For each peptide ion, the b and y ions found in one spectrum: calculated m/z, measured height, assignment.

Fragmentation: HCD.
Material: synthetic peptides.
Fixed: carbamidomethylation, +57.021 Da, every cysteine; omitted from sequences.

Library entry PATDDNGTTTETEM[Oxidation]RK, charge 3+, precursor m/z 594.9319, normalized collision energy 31
147.1128 3 y1
169.0972 54 b2
225.6283 4 y3++
270.1448 11 b3
303.2139 4 y2
340.6734 9 y5++
385.1718 12 b4
405.1947 7 y6++
450.2493 10 y3
455.7186 15 y7++
500.1987 13 b5
506.2424 15 y8++
556.7662 5 y9++
579.2919 13 y4
585.2770 12 y10++
614.2416 3 b6
642.2985 25 y11++
671.2631 6 b7
680.3396 36 y5
699.8119 24 y12++
757.3254 28 y13++
772.3108 5 b8
807.8492 100 y14++
809.3822 27 y6
818.8414 1 b15++
843.3678 68 y15++
873.3585 3 b9
910.4299 27 y7
1011.4775 25 y8
1112.5253 4 y9
1169.5466 6 y10

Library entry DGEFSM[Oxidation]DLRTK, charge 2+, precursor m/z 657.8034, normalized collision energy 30
173.0557 18 b2
302.0983 100 b3
404.2616 13 y3
433.7237 21 y7++
449.1667 16 b4
507.2579 73 y8++
517.3456 22 y4
536.1987 16 b5
571.7792 17 y9++
600.2899 53 y10++
632.3726 22 y5
779.4080 26 y6
866.4400 55 y7
1013.5084 27 y8

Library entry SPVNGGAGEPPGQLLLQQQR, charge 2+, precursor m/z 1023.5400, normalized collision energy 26
175.1190 3 y1
185.0921 2 b2
284.1605 2 b3
303.1775 3 y2
398.2034 5 b4
431.2361 5 y3
455.2249 2 b5
512.2463 2 b6
559.2947 9 y4
583.2834 6 b7
639.3699 27 y11++
640.3049 3 b8
672.3787 8 y5
769.3475 40 b9
785.4628 5 y6
824.9419 1 y16++
866.4003 2 b10
881.9634 3 y17++
898.5469 4 y7
980.0240 2 y19++
1026.6055 2 y8
1083.6270 2 y9
1148.5331 2 b13
1180.6797 7 y10
1261.6172 2 b14
1277.7324 100 y11
1374.7012 2 b15
1406.7750 4 y12
1463.7965 12 y13
1487.7853 2 b16
1534.8336 4 y14
1591.8551 3 y15
1615.8439 1 b17
1648.8766 4 y16
1762.9194 2 y17

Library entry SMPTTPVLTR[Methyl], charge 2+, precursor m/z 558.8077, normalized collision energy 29
189.1346 2 y1
219.0798 11 b2
290.1823 1 y2
300.1974 7 y5++
350.7213 8 y6++
403.2664 3 y3
449.7715 100 y8++
502.3347 4 y4
515.2917 1 y9++
599.3875 74 y5
700.4352 34 y6
801.4828 22 y7
898.5356 64 y8

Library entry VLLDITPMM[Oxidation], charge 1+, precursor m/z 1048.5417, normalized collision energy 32
166.0532 16 y1
213.1598 13 b2
297.0937 21 y2
326.2438 2 b3
394.1465 100 y3
441.2708 19 b4
495.1942 26 y4
554.3548 3 b5
655.4025 5 b6
752.4553 1 b7

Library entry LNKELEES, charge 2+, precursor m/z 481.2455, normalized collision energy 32
106.0499 100 y1
228.1343 21 b2
235.0925 14 y2
243.1396 11 b4++
356.2292 15 b3
364.1351 7 y3
485.2718 48 b4
598.3559 22 b5
727.3985 40 b6
734.3567 41 y6
848.3996 43 y7
856.4411 7 b7

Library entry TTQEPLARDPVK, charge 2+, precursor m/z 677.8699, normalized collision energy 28
147.1128 29 y1
203.1026 10 b2
246.1812 5 y2
331.1612 10 b3
343.2340 91 y3
448.2716 11 y8++
458.2609 3 y4
460.2038 22 b4
506.7565 3 b9++
512.7929 4 y9++
555.2829 5 b10++
576.8222 27 y10++
604.8171 3 b11++
614.3621 7 y5
627.3461 15 y11++
670.3406 1 b6
685.3992 8 y6
798.4832 4 y7
895.5359 100 y8
897.4789 4 b8
1012.5058 84 b9
1024.5786 22 y9
1109.5586 2 b10
1152.6372 11 y10
1208.6270 20 b11

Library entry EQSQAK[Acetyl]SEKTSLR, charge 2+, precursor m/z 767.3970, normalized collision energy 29
175.1190 12 y1
258.1085 16 b2
345.1405 4 b3
375.2350 14 y3
473.1991 3 b4
476.2827 23 y4
495.7826 9 y8++
531.3011 10 y9++
544.2361 5 b5
595.3304 11 y10++
604.3777 19 y5
638.8464 100 y11++
702.8757 20 y12++
714.3417 3 b6
733.4203 13 y6
820.4523 71 y7
990.5579 49 y8
1061.5950 52 y9
1189.6536 13 y10
1276.6855 40 y11

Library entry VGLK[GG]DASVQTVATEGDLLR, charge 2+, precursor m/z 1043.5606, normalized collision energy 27
175.1190 10 y1
401.2871 13 y3
512.3191 38 b4
573.3355 25 y5
627.3461 31 b5
698.3832 35 b6
702.3781 18 y6
785.4152 25 b7
803.4258 35 y7
874.4629 87 y8
884.4836 44 b8
908.9736 40 y16++
965.5156 17 y17++
973.5313 37 y9
994.0264 18 y18++
1012.5422 22 b9
1074.5790 74 y10
1113.5898 9 b10
1202.6376 100 y11
1212.6583 27 b11
1283.6954 20 b12
1301.7059 45 y12
1388.7380 62 y13
1459.7751 43 y14
1513.7856 6 b14
1574.8020 65 y15

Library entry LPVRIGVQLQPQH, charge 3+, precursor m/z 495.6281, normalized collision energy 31
156.0768 74 y1
191.0977 4 y3++
211.1441 6 b2
284.1353 5 y2
318.7132 3 b6++
368.2474 2 b7++
381.1881 100 y3
432.2767 17 b8++
466.3136 6 b4
488.8188 2 b9++
509.2467 6 y4
552.8480 2 b10++
588.3358 7 y10++
622.3307 8 y5
636.4191 7 b6
637.8701 21 y11++
686.3964 60 y12++
735.4875 14 b7
863.5461 24 b8
976.6302 5 b9
1019.5632 2 y9
1104.6888 2 b10

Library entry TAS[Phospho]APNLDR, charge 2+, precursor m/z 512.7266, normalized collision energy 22
173.0921 52 b2
175.1190 6 y1
290.1459 6 y2
307.6665 16 y5++
340.0904 8 b3
403.2299 3 y3
411.1275 4 b4
426.6842 1 y7++
462.2028 6 y8++
517.2729 4 y4
614.3256 100 y5
685.3628 18 y6
850.3342 2 b8
852.3611 63 y7
923.3983 2 y8

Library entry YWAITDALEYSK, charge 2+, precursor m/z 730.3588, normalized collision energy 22
147.1128 1 y1
234.1448 4 y2
350.1499 63 b2
397.2082 5 y3
421.1870 44 b3
526.2507 5 y4
534.2711 11 b4
635.3188 3 b5
639.3348 4 y5
648.8271 8 y11++
710.3719 5 y6
750.3457 1 b6
821.3828 2 b7
825.3989 13 y7
926.4465 56 y8
934.4669 2 b8
1039.5306 35 y9
1063.5095 2 b9
1110.5677 100 y10
1296.6471 3 y11

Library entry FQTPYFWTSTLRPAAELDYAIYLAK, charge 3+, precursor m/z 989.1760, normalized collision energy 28
147.1128 7 y1
218.1499 16 y2
276.1343 100 b2
331.2340 12 y3
377.1819 35 b3
494.2973 22 y4
607.3813 6 y5
841.4818 9 y7
904.5013 4 y16++
948.0173 9 y17++
998.5411 17 y18++
1069.5928 3 y9
1091.5808 22 y19++
1165.1150 19 y20++
1246.6466 6 y21++
1295.1730 33 y22++
1345.6969 7 y23++
1410.2076 1 b24++
1437.7625 4 y13